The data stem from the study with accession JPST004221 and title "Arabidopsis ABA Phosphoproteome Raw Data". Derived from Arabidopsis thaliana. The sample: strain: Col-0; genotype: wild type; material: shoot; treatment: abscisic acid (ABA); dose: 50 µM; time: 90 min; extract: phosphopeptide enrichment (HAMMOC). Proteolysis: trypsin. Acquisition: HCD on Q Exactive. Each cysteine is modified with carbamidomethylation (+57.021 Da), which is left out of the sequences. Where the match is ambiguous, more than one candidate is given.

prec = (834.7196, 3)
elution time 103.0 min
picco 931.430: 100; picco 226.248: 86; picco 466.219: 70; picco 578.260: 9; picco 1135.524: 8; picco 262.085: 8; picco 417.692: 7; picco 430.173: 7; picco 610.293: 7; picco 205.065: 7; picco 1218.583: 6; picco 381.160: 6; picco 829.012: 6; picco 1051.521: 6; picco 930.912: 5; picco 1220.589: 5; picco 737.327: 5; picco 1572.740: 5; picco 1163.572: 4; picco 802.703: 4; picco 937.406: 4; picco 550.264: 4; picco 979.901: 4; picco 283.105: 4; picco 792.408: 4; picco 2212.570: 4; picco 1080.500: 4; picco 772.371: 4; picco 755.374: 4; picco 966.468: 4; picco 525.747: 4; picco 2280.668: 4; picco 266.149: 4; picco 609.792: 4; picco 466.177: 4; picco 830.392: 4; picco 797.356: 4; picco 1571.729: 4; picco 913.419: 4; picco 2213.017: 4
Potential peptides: {"LTS(+79.97)PVSSGQLLGM(+15.99)GFPPGMESTGR": 0.70, "LT(+79.97)SPVSSGQLLGM(+15.99)GFPPGMESTGR": 0.15, "something unlisted": 0.15}
Precursor neutral mass: 2501.137 Da
Ions assigned (best match):
y(7)	737.327
y(8) 2+	417.692
y(9)	931.430
y(9) 2+	466.219
y(11)	1135.524
b(5)	578.260
b(9)	937.406
b(11)	1163.572
b(12)	1220.589
b(15)	1571.729
y(9)-H2O	913.419
a(5)	550.264
internal-GM(+15.99)	205.065
internal-GM(+15.99)G	262.085
b(15) M+1	1572.740